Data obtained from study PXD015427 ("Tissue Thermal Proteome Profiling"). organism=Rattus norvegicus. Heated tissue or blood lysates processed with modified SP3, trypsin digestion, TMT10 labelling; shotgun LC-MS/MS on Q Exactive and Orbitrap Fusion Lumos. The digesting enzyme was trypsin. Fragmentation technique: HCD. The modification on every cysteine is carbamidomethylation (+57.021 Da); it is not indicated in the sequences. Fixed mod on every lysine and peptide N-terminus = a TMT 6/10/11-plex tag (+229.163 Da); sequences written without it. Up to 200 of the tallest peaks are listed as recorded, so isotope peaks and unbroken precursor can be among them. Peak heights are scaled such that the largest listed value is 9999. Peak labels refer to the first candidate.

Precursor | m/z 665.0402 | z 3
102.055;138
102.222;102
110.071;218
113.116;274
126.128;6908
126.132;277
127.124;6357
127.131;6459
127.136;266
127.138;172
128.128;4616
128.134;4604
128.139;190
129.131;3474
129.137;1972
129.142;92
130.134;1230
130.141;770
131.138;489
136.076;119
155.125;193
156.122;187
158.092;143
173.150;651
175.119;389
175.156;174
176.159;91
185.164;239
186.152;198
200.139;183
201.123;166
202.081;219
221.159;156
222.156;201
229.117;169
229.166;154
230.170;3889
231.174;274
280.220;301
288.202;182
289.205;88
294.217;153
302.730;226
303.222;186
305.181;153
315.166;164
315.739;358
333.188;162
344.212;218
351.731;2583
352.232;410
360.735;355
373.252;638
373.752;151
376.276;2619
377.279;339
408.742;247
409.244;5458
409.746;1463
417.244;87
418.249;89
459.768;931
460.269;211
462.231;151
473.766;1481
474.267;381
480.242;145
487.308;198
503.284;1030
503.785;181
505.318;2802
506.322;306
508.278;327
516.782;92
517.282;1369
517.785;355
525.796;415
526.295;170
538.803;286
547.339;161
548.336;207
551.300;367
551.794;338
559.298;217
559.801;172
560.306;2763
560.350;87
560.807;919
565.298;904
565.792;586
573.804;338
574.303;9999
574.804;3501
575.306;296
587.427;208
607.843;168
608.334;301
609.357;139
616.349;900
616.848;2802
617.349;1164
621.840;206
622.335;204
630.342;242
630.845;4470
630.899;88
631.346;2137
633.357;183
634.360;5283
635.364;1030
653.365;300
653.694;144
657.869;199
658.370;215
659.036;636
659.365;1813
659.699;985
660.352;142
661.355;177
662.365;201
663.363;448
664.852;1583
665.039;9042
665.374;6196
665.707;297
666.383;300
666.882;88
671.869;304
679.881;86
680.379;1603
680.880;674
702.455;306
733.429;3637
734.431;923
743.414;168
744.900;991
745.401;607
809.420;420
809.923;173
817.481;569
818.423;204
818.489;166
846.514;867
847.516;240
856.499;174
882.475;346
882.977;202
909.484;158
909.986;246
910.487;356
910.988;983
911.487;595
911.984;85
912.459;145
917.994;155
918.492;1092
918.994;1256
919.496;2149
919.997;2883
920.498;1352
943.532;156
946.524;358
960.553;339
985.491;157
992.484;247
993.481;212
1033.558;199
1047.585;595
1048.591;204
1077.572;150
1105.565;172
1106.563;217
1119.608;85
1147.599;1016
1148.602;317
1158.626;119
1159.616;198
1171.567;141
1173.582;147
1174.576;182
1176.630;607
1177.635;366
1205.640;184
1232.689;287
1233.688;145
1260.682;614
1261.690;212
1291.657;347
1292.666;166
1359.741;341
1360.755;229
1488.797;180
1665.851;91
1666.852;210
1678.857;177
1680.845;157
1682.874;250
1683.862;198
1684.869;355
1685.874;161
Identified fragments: 574.303 (b6++), 665.039 (p+++), 126.128 (tag reporter), 127.131 (tag reporter), 127.124 (tag reporter), 665.374 (p+++ iso1), 409.244 (b3++), 634.360 (y3), 128.128 (tag reporter), 128.134 (tag reporter), 630.845 (b7++), 230.170 (whole tag), 733.429 (y4), 574.804 (b6++ iso1), 129.131 (tag reporter), 505.318 (y2), 376.276 (y1), 351.731 (b2++), 631.346 (b7++ iso1), 129.137 (tag reporter), 659.365 (p-NH3+++), 680.379 (b8++), 473.766 (b4++), 409.746 (b3++ iso1), 517.282 (b5++), 130.134 (tag reporter), 635.364 (y3 iso1), 1147.599 (b6), 744.900 (b9++), 659.699 (p-NH3+++ iso1), 734.431 (y4 iso1), 565.298 (b6-H2O++), 616.349 (y3-H2O), 846.514 (y5), 130.141 (tag reporter), 680.880 (b8++ iso1), 659.036 (p-H2O+++), 1260.682 (b7), 745.401 (b9++ iso1), 1176.630 (y8), 1047.585 (y7), 565.792 (b6-NH3++), 817.481 (b3), 131.138 (tag reporter), 809.420 (b10++), 352.232 (b2++ iso1), 474.267 (b4++ iso1), 1177.635 (y8 iso1), 946.524 (b4), 517.785 (b5++ iso1), 1291.657 (y9), 1359.741 (b8), 377.279 (y1 iso1), 960.553 (y6), 508.278 (b5-H2O++), 1148.602 (b6 iso1), 506.322 (y2 iso1), 702.455 (b2), 671.869 (b8-NH3++), 665.707 (p+++ iso2), 575.306 (b6++ iso2), 1232.689 (a7), 126.132 (tag reporter), 231.174 (whole tag iso1), 127.136 (tag reporter), 847.516 (y5 iso1), 1360.755 (b8 iso1), 202.081 (int. SN), 1261.690 (b7 iso1), 587.427 (b1), 621.840 (b7-H2O++), 622.335 (b7-H2O++ iso1), 1048.591 (y7 iso1), 1033.558 (b5), 487.308 (y2-H2O), 128.139 (tag reporter), 1488.797 (b9), 809.923 (b10++ iso1), 127.138 (tag reporter), 229.117 (int. VE), 818.489 (b3 iso1), 1292.666 (y9 iso1), 201.123 (int. VE-CO), 315.166 (int. SNL), 943.532 (y6-NH3), 294.217 (b1++), 1233.688 (a7 iso1), 102.055 (imm(E)), 1158.626 (y8-H2O), 129.142 (tag reporter), 1119.608 (a6)
Proposed peptide: KDDESNLVEEK, firm
Formula: C77[13C]12H148N17[15N]3O30
Calculated monoisotopic mass: 1992.0984 Da
Mass error: +0.2 ppm
Intensity explained: 76%
Cleavages seen: 10 of 10
Observed mass: 1992.099 Da